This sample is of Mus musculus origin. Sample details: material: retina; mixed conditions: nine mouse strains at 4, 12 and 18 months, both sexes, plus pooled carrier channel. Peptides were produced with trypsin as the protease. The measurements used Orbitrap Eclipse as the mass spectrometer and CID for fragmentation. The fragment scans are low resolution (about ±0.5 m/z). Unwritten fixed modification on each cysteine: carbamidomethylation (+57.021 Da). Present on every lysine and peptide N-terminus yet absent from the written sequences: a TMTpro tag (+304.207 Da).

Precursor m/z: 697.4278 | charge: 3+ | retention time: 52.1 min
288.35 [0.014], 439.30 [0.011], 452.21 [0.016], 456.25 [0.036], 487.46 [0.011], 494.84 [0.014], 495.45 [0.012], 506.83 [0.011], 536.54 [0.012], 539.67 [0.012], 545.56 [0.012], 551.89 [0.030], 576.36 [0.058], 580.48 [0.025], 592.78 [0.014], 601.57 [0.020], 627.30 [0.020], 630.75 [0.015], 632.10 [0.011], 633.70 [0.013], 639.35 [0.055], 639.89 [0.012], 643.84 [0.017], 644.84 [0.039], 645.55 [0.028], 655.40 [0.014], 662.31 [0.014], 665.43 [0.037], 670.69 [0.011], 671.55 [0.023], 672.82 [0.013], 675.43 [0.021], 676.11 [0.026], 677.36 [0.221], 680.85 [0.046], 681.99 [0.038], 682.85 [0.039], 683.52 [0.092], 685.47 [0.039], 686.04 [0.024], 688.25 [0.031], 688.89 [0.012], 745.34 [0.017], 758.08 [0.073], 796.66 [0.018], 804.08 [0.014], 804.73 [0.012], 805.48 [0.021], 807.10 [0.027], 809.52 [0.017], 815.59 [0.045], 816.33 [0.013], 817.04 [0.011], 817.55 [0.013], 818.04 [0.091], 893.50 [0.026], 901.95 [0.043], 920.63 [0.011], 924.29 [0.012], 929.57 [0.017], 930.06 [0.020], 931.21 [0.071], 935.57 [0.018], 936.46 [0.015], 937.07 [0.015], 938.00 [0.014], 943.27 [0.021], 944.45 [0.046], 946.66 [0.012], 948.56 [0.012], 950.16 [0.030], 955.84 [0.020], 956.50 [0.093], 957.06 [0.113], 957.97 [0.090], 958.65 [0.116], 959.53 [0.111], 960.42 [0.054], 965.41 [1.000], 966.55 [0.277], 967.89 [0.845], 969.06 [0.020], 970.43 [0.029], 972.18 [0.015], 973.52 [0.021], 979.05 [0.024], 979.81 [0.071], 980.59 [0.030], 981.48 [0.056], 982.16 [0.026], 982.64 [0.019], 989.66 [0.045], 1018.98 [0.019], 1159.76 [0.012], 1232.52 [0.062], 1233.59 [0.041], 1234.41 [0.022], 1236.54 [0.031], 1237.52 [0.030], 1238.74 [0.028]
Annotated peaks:
y4	456.25
b2	576.36
y8++	580.48
y11++	758.08
y12++	815.59
b9++	818.04
b12++	958.65
y6	989.66
Interpretation: RDNIQGITKPAIR (highly likely, 90%)
Modifications: only the fixed ones
Theoretical neutral mass: 2089.2617 Da
Precursor error: -0.1 ppm
Matched intensity: 9%
Bond coverage: 6 of 12
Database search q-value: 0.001
Order not shown by the fragments: N3-Q5, G6-I7, T8-K9, P10-I12